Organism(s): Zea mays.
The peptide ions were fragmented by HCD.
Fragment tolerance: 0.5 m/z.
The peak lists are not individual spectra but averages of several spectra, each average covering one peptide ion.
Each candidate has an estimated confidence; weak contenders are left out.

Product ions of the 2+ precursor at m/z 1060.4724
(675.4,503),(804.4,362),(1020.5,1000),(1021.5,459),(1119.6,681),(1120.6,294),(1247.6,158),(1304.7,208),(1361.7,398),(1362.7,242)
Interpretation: VSEEGEGAGGKVSEEGEGAEGR (fairly confident)
Modified residues: none; Calculated monoisotopic mass: 2118.9301 Da; Stretches of unproven order: V1-A8, S13-E14, G16-R22
Peaks accounted for:
- 675.4: y7
- 804.4: y8
- 1020.5: y10
- 1021.5: y10 isotope
- 1119.6: y11
- 1120.6: y11 isotope
- 1247.6: y12
- 1304.7: y13
- 1361.7: y14
- 1362.7: y14 isotope